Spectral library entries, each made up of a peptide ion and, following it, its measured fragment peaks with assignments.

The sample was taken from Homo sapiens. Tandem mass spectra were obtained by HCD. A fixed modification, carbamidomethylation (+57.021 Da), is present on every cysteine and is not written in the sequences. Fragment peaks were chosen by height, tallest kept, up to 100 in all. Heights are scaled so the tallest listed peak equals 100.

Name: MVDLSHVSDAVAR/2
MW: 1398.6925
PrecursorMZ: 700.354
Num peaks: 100
110.072 15 immonium H
114.067 1
129.103 3
136.076 3
148.087 1
158.101 18
159.092 1
175.119 21 y1
179.093 1
196.091 1
197.103 2 int SH-CO
201.123 9 int LS
203.121 49 a2
207.087 3 int SH-H2O
208.072 2
209.140 10 int HV-CO
215.102 3 int VD
225.098 15 int SH
229.132 6 y2-NH3
231.116 18 b2
237.135 9 int HV
246.156 10 y2
274.104 3 int SDA
284.009 1
298.140 9 int DLS-H2O
306.157 1 int SHV-H2O
315.041 7
316.151 8 int DLS
320.171 1 int LSH-H2O
324.166 8 int SHV
328.194 3
338.182 6 int LSH
345.180 1
345.225 3 y3
346.143 76 b3
348.141 1
360.157 1
373.174 4 int VSDA
388.154 4
399.235 1 y4-NH3
415.164 5
415.216 1 int VDLS
416.262 84 y4
425.212 2
427.728 30 y8(2+)
429.182 3
431.232 6 a4
433.175 4
435.200 4
437.250 1 int LSHV
439.193 4 int HVSD
447.191 1
453.206 5 int DLSH
454.225 1
459.228 3 b4
471.244 14 y9(2+)
471.990 2
510.230 1
514.265 1 y5-NH3
524.283 4
526.225 2
527.788 8 y10(2+)
531.289 8 y5
546.262 3 b5
551.265 3
552.281 7
576.295 1 y11-H2O(2+)
576.785 2 y11-NH3(2+)
585.300 14 y11(2+)
597.263 1
600.315 1 y6-H2O
601.300 1 y6-NH3
618.321 100 y6
620.317 4
634.831 4 y12(2+)
637.314 5
638.306 3
651.348 1
655.323 7 a6
665.306 12 b6-H2O
680.343 2
683.317 13 b6
691.354 3 p-H2O(2+)
696.333 1
717.389 80 y7
754.390 4 a7
764.372 1 b7-H2O
767.375 1
782.387 8 b7
854.448 67 y8
923.472 6 y9-H2O
941.480 74 y9
984.450 4 b9
985.454 4 b9 M+1
1054.566 10 y10
1056.522 1
1151.586 1 y11-H2O
1152.584 3
1154.554 2 b11
1169.593 24 y11
ID confidence: very strong, 99%

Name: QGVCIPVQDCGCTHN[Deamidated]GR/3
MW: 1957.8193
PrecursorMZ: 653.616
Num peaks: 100
101.071 17 a1
102.055 6
110.071 8 immonium H
120.081 20
129.066 7
129.102 17
130.086 6
133.043 36 immonium C(cam)
136.076 17
147.076 9
147.113 22
155.118 7
157.134 11
158.092 6 a2
168.076 7 b2-H2O
169.061 6 b2-NH3
169.097 6
169.134 27 int PV-CO
173.129 14
175.119 17 y1
185.129 11
186.087 10 b2
187.072 8
187.108 9
197.128 12 int PV
200.139 10 int VQ-CO
201.123 9
202.082 11
204.097 7
215.139 16
228.134 13 int VQ
232.141 52 y2
233.165 18
240.134 11
242.150 7
243.133 12
246.127 19
261.160 19
268.128 15 b3-NH3
272.171 10
285.156 31 b3
311.171 6
317.126 9 int GVC
325.187 9 int PVQ
337.152 24
347.167 33 y3
370.688 7
400.165 9
427.173 14 b4-H2O
428.159 22 b4-NH3
440.214 15 int PVQD
467.860 7
481.681 12 y8(2+)
484.223 9 y4
510.268 7
512.264 9
524.262 15
531.291 8
539.192 9 y9(2+)
540.260 19 b5-H2O
541.252 8 b5-NH3
552.282 8
552.784 8
553.297 16
565.302 9
585.276 10 y5
594.220 11 y10-H2O(2+)
594.713 23 y10-NH3(2+)
603.222 12 y10(2+)
613.300 24
623.348 7
641.933 6
643.303 11
644.317 7
647.337 10
647.606 18 p-H2O(3+)
647.944 35 p-NH3(3+)
650.850 12
651.340 8
662.836 15
663.336 23
692.771 7 y12-NH3(2+)
701.286 100 y12(2+)
719.373 16
736.370 8 b7-H2O
740.366 7
742.895 7
756.382 7
758.324 7
776.395 6
776.894 7
802.326 13 y7
823.429 17
931.448 8
962.344 16 y8
1047.512 16
1077.387 20 y9
1170.423 8
1205.438 11 y10
1401.552 8 y12
ID confidence: very strong, 99%